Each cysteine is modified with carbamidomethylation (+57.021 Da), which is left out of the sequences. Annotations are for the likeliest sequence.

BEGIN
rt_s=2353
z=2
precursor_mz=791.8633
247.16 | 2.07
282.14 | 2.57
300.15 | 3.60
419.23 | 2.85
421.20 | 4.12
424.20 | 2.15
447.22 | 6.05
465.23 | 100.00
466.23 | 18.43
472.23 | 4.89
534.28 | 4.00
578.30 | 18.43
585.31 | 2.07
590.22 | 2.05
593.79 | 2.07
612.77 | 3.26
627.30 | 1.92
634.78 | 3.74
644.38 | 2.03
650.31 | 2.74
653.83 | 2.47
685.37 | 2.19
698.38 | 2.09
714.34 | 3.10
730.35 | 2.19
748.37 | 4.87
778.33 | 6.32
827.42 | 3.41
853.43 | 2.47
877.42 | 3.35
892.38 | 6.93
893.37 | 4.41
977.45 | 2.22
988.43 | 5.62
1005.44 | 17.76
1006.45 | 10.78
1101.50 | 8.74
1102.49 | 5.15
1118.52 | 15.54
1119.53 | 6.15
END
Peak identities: 465.23 -> y4, 578.30 -> y5 +L, 421.20 -> b3 +YQE, 534.28 -> b4 +I, 778.33 -> b6 +DE, 892.38 -> b7 +N, 1005.44 -> b8 +I, 1118.52 -> b9 +L, 447.22 -> y4-H2O, 988.43 -> b8-NH3, 1101.50 -> b9-NH3, 977.45 -> a8, 466.23 -> y4+i, 893.37 -> b7+i, 1006.45 -> b8+i, 1102.49 -> b9-NH3+i, 1119.53 -> b9+i
Candidate: YQEIDENILPSDF
P(correct): 0.99
Not ruled out: none found
PTMs: none | Elemental formula: C71H103N15O26 | Theoretical neutral mass: 1581.7199 Da | Matched intensity: 79% | Bond coverage: 6 of 12 | Source protein: Retinaldehyde-binding protein 1 (RLBP1, P12271) | Observed mass: 1581.712 Da

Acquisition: The sample under study is from Homo sapiens. The sample: material: neural retina; clinical group: healthy (no visual impairment). The enzyme used for digestion was chymotrypsin. Instrument: timsTOF Pro 2. Expect fragment mass errors of up to 0.5 m/z.